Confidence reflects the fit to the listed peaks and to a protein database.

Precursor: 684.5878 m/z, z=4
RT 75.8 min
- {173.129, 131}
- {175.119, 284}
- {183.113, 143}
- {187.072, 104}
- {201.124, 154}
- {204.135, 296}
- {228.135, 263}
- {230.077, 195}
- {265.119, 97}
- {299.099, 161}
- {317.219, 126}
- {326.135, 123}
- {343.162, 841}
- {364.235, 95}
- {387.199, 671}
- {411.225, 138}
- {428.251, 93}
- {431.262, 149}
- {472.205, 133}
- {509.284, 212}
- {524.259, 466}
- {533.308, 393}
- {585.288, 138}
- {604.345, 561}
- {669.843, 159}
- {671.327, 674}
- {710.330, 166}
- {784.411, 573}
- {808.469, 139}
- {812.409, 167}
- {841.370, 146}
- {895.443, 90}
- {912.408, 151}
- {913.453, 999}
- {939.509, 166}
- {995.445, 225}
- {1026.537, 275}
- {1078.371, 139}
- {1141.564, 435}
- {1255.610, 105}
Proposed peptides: {"LIHGEC[Carbamidomethyl]MATVGEVGNSEH[Carbamidomethyl]NLVNIGK": "20%", "LIHGEC[Carbamidomethyl]MATVGEVGNSEH[Carbamidomethyl]NLVNLGK": "20%", "something else": "60%"}
These differ only by I and L, which have the same mass.
Neutral mass: 2734.322 Da
Fragment ions for the leading candidate: y2 at 204.135, y3 at 317.219, y4 at 431.262, y12^2 at 669.843, y15^2 at 812.409, b3 at 364.235, b6 at 710.330, b7 at 841.370, b8 at 912.408, b9-H2O at 995.445

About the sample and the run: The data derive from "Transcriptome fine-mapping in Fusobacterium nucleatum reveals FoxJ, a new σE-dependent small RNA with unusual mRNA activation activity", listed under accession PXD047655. The sample under study is from Fusobacterium nucleatum subsp. nucleatum ATCC 23726. Conditions of this sample: strain: ATCC 23726; material: cells; genome: NZ_CP028109.1. The proteins had been digested by trypsin. Instrument and fragmentation method: Orbitrap Fusion, HCD.